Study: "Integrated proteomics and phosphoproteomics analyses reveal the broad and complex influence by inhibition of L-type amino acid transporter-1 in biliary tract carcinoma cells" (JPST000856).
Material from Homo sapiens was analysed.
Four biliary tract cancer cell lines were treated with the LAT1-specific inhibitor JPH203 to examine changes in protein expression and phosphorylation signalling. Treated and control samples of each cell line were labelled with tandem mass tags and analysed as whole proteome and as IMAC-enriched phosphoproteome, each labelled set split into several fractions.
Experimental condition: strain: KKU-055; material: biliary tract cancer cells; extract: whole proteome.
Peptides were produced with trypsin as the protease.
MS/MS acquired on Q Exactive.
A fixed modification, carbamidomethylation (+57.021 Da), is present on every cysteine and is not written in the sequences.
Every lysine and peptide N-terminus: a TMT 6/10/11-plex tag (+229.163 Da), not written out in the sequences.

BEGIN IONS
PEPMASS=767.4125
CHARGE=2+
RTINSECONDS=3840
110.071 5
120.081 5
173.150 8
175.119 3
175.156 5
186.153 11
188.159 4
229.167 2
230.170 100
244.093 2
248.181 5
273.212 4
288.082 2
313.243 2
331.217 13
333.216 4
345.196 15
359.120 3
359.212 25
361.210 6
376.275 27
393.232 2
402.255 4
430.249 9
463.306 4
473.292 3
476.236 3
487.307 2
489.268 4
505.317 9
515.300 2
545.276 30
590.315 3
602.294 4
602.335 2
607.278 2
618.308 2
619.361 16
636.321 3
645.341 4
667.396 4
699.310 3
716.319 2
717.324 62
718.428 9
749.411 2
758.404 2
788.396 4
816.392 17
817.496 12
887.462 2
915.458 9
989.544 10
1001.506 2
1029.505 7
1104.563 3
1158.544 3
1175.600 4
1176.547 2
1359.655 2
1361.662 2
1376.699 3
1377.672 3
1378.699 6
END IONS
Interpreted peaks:
- y1 +K, 376.275
- y2 +E, 505.317
- y3 +N, 619.361
- y4 +V, 718.428
- y5 +V, 817.496
- y7 +GD, 989.544
- y8 +D, 1104.563
- y9 +A, 1175.600
- b1 +E, 359.212
- b2 +A, 430.249
- b3 +D, 545.276
- b4 +G, 602.294
- b5 +D, 717.324
- b6 +V, 816.392
- b7 +V, 915.458
- b8 +N, 1029.505
- b9 +E, 1158.544
- y2-H2O, 487.307
- y3-NH3, 602.335
- b5-H2O, 699.310
- a1, 331.217
- a2, 402.255
- a6, 788.396
- a7, 887.462
- a8, 1001.506
- prec-H2O 2+, 758.404
- internal NE, 244.093
- internal DGD, 288.082
- internal ADGD, 359.120
- whole tag, 230.170
Possible peptides: {"EADGDVVNEK": "99%"}
Mods: only the fixed ones; Elemental formula: C59[13C]8H110N14[15N]2O24; Share of listed intensity explained: 74%; Cleavages seen: 9 of 9; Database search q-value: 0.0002; From protein: Arginine/serine-rich protein PNISR (PNISR, Q8TF01); Residues: 473-482; Organism: Homo sapiens; Measured neutral mass: 1532.810 Da